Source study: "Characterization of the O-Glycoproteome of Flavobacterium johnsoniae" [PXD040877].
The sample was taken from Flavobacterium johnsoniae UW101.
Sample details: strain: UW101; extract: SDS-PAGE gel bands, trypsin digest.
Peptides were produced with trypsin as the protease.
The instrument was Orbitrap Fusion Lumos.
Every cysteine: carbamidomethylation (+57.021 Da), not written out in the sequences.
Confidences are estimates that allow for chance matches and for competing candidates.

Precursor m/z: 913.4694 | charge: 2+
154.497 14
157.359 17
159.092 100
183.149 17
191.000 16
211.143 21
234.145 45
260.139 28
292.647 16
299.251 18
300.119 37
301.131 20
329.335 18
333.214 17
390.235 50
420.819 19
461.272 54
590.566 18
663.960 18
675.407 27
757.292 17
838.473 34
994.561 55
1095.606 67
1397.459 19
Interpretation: DTTWNLTGVYTIAGVSK
How sure: 0.99
Other possibilities: none found
Theoretical neutral mass: 1824.9258 Da | Mass error: -0.8 ppm | Intensity explained: 66% | Cleavages seen: 8 of 16 | Source protein: Lipid/polyisoprenoid-binding YceI-like domain-containing protein (Fjoh_1781, A5FJ05) | Location: 116-132 | Observed mass: 1824.924 Da | Cleavage: one end was not made by the enzyme
Matched peaks: 234.145 [y2], 333.214 [y3], 390.235 [y4], 461.272 [y5], 675.407 [y7], 838.473 [y8], 994.561 [y10], 1095.606 [y11], 300.119 [b3-H2O], 301.131 [int WN], 159.092 [imm(W)]